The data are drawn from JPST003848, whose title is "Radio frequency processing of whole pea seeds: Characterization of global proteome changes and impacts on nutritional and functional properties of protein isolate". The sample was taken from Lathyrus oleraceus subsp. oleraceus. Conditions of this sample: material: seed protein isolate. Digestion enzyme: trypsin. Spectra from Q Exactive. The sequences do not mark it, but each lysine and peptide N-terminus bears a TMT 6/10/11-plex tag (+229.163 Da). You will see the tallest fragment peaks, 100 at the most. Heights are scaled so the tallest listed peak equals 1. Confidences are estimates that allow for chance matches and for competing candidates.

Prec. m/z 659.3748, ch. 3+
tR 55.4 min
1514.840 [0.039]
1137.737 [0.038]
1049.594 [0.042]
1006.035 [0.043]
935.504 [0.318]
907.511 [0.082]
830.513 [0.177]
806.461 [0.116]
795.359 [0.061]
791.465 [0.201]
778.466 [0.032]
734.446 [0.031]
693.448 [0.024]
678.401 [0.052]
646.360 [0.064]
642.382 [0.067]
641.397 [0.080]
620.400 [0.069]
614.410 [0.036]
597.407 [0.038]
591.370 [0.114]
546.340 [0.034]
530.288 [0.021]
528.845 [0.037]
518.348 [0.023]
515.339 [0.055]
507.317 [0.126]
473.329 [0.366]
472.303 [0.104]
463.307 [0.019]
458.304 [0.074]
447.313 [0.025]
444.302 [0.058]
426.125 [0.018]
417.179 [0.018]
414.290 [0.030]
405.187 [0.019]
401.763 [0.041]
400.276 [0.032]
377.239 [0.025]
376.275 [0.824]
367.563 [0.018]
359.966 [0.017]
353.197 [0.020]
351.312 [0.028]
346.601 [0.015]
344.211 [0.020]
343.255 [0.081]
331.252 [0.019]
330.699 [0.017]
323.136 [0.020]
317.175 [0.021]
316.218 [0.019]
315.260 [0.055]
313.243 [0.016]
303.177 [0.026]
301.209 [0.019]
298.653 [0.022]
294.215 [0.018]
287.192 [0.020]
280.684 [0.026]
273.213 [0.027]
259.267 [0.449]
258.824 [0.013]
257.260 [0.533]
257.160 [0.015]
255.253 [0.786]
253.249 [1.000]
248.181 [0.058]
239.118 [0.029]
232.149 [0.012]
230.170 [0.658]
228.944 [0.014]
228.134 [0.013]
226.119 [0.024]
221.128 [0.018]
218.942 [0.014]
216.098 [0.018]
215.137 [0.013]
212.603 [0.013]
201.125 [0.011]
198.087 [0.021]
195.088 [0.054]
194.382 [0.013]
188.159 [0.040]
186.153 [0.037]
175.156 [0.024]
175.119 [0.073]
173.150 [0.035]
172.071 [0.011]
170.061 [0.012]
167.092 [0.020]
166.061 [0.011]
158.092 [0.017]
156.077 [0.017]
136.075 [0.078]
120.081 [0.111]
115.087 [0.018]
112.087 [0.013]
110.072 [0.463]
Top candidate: LTFSQELHGNIMK - confident
Chemical formula: C83[13C]8H148N20[15N]2O24S
Calculated monoisotopic mass: 1975.0967 Da
Precursor error: +3.0 ppm
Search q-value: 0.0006
Precursor neutral mass: 1975.103 Da
Order not shown by the fragments: L7-H8
Explained peaks: y1 (376.275) | y2 (507.317) | y3 (620.400) | y4 (734.446) | y5 (791.465) | b1 (343.255) | b2 (444.302) | b3 (591.370) | b4 (678.401) | b5 (806.461) | b6 (935.504) | a1 (315.260) | a5 (778.466) | a6 (907.511) | H immonium (110.072) | F immonium (120.081) | whole tag (230.170)